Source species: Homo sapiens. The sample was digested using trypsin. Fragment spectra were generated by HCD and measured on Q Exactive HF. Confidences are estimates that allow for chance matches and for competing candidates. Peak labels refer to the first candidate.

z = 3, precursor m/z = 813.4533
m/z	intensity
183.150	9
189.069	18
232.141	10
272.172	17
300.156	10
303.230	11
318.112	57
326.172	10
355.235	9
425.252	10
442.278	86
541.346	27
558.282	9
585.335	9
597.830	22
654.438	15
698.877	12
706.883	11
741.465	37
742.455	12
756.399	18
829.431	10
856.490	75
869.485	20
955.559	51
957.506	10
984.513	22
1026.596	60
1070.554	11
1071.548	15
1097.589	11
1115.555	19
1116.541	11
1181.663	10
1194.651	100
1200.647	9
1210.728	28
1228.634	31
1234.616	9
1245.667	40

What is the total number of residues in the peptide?
The peptide is 22 residues long.

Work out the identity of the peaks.
232.14 = y2 | 442.28 = y4 | 541.35 = y5 | 741.47 = y7 | 856.49 = y8 | 955.56 = y9 | 1026.60 = y10 | 1210.73 = y11 | 585.34 = b5 | 829.43 = b7 | 1115.56 = b10 | 558.28 = b10++ | 1228.63 = b11 | 706.88 = b12++ | 425.25 = y4-NH3 | 1200.65 = a11 | 355.24 = int. GIK(+56.03)

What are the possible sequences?
ISVREPM(+15.99)QTGIK(+56.03)AVDSLVPIGR
Match confidence: 0.90